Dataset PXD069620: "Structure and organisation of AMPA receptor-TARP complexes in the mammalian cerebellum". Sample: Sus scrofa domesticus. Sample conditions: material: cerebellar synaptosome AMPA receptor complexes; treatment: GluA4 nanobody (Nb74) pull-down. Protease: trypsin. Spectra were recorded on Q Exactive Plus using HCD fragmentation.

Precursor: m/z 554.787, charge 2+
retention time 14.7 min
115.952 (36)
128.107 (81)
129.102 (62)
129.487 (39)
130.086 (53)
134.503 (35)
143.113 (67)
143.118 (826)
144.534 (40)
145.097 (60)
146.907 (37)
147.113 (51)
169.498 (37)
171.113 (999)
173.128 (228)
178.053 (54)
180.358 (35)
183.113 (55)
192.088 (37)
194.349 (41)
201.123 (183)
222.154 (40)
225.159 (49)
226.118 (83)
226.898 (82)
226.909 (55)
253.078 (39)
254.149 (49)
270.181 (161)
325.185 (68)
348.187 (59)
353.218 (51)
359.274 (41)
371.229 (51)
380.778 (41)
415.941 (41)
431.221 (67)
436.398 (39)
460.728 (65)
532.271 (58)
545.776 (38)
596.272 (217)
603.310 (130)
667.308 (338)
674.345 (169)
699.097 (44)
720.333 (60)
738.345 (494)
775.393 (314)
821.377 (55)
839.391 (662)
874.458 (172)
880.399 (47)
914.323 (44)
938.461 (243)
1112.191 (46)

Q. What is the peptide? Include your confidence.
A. {"AVVTAATM(ox)SNK": "99%"}

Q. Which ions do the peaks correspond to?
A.
- y(1)-H2O, 129.10
- y(1)-NH3, 130.09
- a(2), 143.12
- y(1), 147.11
- b(2), 171.11
- internal-VT-CO, 173.13
- internal-VT-H2O, 183.11
- internal-VT, 201.12
- b(3), 270.18
- y(3), 348.19
- b(4)-H2O, 353.22
- b(4), 371.23
- y(4)-CH4SO, 431.22
- y(9)-H2O++, 460.73
- y(5)-CH4SO, 532.27
- parent-H2O++, 545.78
- y(5), 596.27
- y(6)-CH4SO, 603.31
- y(6), 667.31
- y(7)-CH4SO, 674.35
- y(7)-H2O, 720.33
- y(7), 738.35
- y(8)-CH4SO, 775.39
- y(8)-H2O, 821.38
- y(8), 839.39
- y(9)-CH4SO, 874.46
- y(9), 938.46